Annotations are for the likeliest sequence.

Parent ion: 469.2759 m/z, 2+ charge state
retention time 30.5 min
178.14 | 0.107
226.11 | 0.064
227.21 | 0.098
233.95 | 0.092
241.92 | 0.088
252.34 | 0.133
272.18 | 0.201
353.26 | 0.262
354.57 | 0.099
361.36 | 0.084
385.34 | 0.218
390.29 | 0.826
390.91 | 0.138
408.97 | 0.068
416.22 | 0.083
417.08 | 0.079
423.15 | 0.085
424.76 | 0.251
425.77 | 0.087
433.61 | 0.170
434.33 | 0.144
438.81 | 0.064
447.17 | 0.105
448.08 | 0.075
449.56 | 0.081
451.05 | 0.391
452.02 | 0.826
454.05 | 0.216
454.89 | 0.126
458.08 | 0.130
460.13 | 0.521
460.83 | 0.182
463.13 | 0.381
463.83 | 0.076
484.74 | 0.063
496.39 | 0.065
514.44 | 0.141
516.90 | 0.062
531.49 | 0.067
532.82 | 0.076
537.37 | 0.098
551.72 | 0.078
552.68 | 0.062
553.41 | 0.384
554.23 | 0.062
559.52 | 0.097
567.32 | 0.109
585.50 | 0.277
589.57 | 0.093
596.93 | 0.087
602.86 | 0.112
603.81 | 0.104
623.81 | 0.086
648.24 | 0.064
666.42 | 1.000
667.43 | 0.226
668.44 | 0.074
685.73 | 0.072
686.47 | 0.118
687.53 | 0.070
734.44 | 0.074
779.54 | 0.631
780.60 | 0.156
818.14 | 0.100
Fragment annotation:
  252.34 y(2) +PK[Label:13C(6)15N(2)]
  353.26 y(3) +T
  553.41 y(5) +EA
  666.42 y(6) +L
  779.54 y(7) +I
  390.29 y(7)^2
  272.18 b(3) +SAI
  385.34 b(4) +L
  514.44 b(5) +E
  585.50 b(6) +A
  686.47 b(7) +T
  496.39 b(5)-H2O
  567.32 b(6)-H2O
  460.13 precursor-H2O^2
  554.23 y(5) iso1
  667.43 y(6) iso1
  687.53 b(7) iso1
  780.60 y(7) iso1
Best hit: SAILEATPK[Label:13C(6)15N(2)]
P(correct): 0.99
Molecular formula: C35[13C]6H72N8[15N]2O14
Precursor mass error: +0.1 ppm
Intensity explained: 48%
Backbone bonds with an ion: 6 of 8
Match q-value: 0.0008
Protein: Ribosome-binding protein 1 (Rrbp1, Q99PL5)
Position in protein: 167-175
Measured neutral mass: 936.537 Da

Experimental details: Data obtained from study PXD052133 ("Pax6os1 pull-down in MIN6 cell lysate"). Sample source (organism): Mus musculus. Experimental condition: strain: MIN6; material: cell lysate; treatment: RNA pull-down; bait: Pax6os1 (heavy) mixed with Slc16a1 3' UTR control (light). Proteins were digested with trypsin. Data were collected with CID fragmentation on Orbitrap Fusion. Low-resolution MS/MS; allow 0.5 m/z on fragment masses.